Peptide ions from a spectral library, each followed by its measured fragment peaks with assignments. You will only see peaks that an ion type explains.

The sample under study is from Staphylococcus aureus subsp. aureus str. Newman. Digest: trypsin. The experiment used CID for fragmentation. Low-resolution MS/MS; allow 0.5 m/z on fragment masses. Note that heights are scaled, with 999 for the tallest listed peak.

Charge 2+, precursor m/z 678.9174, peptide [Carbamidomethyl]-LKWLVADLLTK
299.23  138 b2, 456.34  42 y4-H2O, 474.32  96 y4
485.37  106 b3, 589.31  62 y5, 593.85  124 y10(2+)
660.45  199 y6, 661.45  93 y6+i, 669.55  127 a5
759.55  223 y7, 872.63  255 y8, 883.60  61 b7
1058.71  999 y9, 1059.89  74 y9+i, 1109.78  43 b9
Confidence: 85%

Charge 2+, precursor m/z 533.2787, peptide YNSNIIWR
260.20  58 b2-H2O, 261.20  86 b2-NH3, 278.10  172 b2
361.22  220 y2, 474.27  331 y3, 524.35  999 p-H2O(2+)
575.31  102 b5-NH3, 587.37  92 y4, 592.36  82 b5
688.42  79 b6-NH3, 701.43  107 y5, 705.42  54 b6
770.54  77 y6-H2O, 788.50  492 y6
Confidence: 99%